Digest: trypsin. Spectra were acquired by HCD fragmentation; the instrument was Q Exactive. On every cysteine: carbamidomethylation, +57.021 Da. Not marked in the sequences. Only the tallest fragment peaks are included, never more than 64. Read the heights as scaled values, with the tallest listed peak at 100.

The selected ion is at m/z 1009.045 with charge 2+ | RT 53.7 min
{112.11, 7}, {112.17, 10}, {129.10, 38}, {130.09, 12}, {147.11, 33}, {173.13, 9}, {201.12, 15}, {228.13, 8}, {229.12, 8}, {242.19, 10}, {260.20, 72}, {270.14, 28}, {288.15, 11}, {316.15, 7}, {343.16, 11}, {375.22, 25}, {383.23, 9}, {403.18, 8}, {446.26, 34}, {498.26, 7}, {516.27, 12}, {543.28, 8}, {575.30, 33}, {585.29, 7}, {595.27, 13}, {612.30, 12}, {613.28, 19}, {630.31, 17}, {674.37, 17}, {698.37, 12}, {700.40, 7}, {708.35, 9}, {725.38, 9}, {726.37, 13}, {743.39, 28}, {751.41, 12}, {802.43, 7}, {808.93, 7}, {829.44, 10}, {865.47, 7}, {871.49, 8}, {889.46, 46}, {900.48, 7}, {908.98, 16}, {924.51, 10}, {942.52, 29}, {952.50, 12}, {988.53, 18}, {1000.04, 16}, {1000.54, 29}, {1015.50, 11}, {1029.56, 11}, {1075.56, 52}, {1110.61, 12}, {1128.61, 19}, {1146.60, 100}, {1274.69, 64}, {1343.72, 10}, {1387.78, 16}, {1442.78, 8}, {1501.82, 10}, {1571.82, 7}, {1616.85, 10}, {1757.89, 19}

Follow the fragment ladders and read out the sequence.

The precursor ion at m/z 1009.045 carries charge 2+, so its neutral mass is 2016.075 Da.

From a start of water plus a proton (19.018), the y ions read from the C-terminal end:
y1 147.11: +128.09 = K
y2 260.20: +113.09 = L/I
y3 375.22: +115.02 = D
y4 446.26: +71.04 = A
y5 575.30: +129.04 = E
y6 674.37: +99.07 = V
y7 802.43: +128.06 = Q
y8 889.46: +87.03 = S
y9 988.53: +99.07 = V
y10 1075.56: +87.03 = S
y11 1146.60: +71.04 = A
y12 1274.69: +128.09 = K
y13 1387.78: +113.09 = L/I
y14 1501.82: +114.04 = N
y15 1616.85: +115.03 = D
Spacing between the final y ion and MH+: 400.23 = a stretch that the mass alone does not identify

The b series is read from the N-terminus and starts from a proton (1.007):
b2 201.12: +200.11 = a gap, perhaps L/I + S, or T + V
b3 288.15: +87.03 = S
b5 516.27: +228.12 = a gap, perhaps D + L/I, or E + V
b6 630.31: +114.04 = N
b7 743.39: +113.08 = L/I
b8 871.49: +128.10 = K
b9 942.52: +71.03 = A
b10 1029.56: +87.04 = S
b? 1343.72: +314.16 = a gap, perhaps K + W
b? 1442.78: +99.06 = V
b? 1571.82: +129.04 = E
b? 1757.89: +186.07 = a gap, perhaps W, or A + D, or E + G
Remainder from the last b ion to MH+ minus water: 241.18 = a gap, perhaps K + L/I

Given the precursor mass, the b ion at 288.15 and the y ion at 1616.85 break bonds that are 113.09 apart: L/I

From these steps alone: [200.11]SLDNLKASVSQVEADLK. Mass does not tell L from I, so L stands for either.

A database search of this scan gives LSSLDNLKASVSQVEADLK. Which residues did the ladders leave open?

- LS: calculated 200.116, observed 200.11
Total: 2016.074 Da calculated, 2016.075 Da from the precursor.

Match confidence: firm
Peak annotations: 129.10 -> y1-18, 130.09 -> y1-17, 147.11 -> y1, 173.13 -> a2, 201.12 -> b2, 228.13 -> int NL, 229.12 -> int LD, 242.19 -> y2-18, 260.20 -> y2, 270.14 -> b3-18, 288.15 -> b3, 316.15 -> int SLD, 343.16 -> int LDN, 375.22 -> y3, 383.23 -> b4-18, 403.18 -> int SSLD, 446.26 -> y4, 498.26 -> b5-18, 516.27 -> b5, 575.30 -> y5, 612.30 -> b6-18, 613.28 -> b6-17, 630.31 -> b6, 674.37 -> y6, 725.38 -> b7-18, 726.37 -> b7-17, 743.39 -> b7, 751.41 -> y14(2+), 802.43 -> y7, 808.93 -> y15(2+), 865.47 -> y16(2+), 871.49 -> b8, 889.46 -> y8, 900.48 -> y17-17(2+), 908.98 -> y17(2+), 924.51 -> b9-18, 942.52 -> b9, 952.50 -> y18(2+), 988.53 -> y9, 1000.04 -> parent-18(2+), 1000.54 -> parent-17(2+), 1029.56 -> b10, 1075.56 -> y10, 1110.61 -> b11-18, 1146.60 -> y11, 1274.69 -> y12, 1343.72 -> b13, 1387.78 -> y13, 1442.78 -> b14, 1501.82 -> y14, 1571.82 -> b15, 1616.85 -> y15, 1757.89 -> b17